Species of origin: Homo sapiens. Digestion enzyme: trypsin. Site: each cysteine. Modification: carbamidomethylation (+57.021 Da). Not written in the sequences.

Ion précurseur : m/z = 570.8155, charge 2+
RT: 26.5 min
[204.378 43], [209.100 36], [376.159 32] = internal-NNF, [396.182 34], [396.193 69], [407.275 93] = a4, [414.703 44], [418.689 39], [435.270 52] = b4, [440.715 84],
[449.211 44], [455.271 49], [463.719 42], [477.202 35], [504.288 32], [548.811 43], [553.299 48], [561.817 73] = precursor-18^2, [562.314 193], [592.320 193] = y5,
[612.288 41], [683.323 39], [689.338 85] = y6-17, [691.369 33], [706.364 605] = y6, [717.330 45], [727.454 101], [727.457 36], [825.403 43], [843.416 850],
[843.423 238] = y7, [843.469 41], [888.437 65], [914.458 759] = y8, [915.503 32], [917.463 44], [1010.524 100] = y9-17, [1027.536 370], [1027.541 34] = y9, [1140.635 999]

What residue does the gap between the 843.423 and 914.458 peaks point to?
The two peaks differ by 71.035; this matches alanine (A), residue mass 71.037.

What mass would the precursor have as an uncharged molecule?
Neutral mass = 2 × (m/z − 1.00728) = 1139.616 Da.

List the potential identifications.
  ILAHNNFVGR (prob. 99%)

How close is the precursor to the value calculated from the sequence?
The deviation from the calculated m/z of 570.8173 is -3.1 ppm.